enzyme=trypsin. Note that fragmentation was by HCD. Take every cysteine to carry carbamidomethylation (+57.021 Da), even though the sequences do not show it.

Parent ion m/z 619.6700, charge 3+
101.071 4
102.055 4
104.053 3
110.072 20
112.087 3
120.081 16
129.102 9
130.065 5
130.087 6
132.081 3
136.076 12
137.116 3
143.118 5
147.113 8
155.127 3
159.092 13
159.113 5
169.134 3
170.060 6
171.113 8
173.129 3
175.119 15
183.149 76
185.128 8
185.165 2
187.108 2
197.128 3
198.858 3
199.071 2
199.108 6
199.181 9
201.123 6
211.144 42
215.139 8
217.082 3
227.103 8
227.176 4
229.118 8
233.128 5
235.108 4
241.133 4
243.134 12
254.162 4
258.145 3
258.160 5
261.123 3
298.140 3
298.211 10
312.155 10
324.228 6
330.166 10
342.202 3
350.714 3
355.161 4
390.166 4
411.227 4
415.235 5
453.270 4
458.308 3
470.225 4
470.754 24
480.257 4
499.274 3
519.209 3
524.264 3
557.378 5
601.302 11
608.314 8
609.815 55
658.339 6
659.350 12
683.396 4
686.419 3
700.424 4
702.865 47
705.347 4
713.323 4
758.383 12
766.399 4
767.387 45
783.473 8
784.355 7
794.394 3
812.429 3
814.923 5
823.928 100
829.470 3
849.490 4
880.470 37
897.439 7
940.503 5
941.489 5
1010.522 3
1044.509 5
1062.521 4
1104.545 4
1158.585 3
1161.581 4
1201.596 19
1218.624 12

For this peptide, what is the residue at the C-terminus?
R, that is, arginine.

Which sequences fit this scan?
#1 PLLESVPYEEALANRR (confident, 99%)

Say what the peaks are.
E immonium (102.055); R-NH3 immonium (112.087); Y immonium (136.076); internal SV-CO (159.113); internal VP-CO (169.134); y1 (175.119); a2 (183.149); internal AL (185.128); internal SV (187.108); internal VP (197.128); internal ES-H2O (199.071); internal LL-CO (199.181); b2 (211.144); internal LE-CO (215.139); internal ES (217.082); internal LL (227.176); internal PY-CO (233.128); internal LE (243.134); internal PY (261.123); internal LES-H2O (312.155); b3 (324.228); internal LES (330.166); y6-NH3²⁺ (342.202); y6²⁺ (350.714); internal PYE (390.166); y7²⁺ (415.235); b4 (453.270); y8-H2O²⁺ (470.754); y4-NH3 (499.274); internal PYEE (519.209); y10-NH3²⁺ (601.302); y10²⁺ (609.815); y11²⁺ (659.350); y6-NH3 (683.396); y6 (700.424); y12²⁺ (702.865); y13-H2O²⁺ (758.383); y13²⁺ (767.387); y14-H2O²⁺ (814.923); y14²⁺ (823.928); y7 (829.470); y15²⁺ (880.470); y8-H2O (940.503); y8-NH3 (941.489); b9-H2O (1010.522); y9-NH3 (1104.545); y10-NH3 (1201.596); y10 (1218.624)

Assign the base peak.
m/z 823.928 is labelled y14²⁺, which refers to the last 14 residues (LESVPYEEALANRR), charge 2+.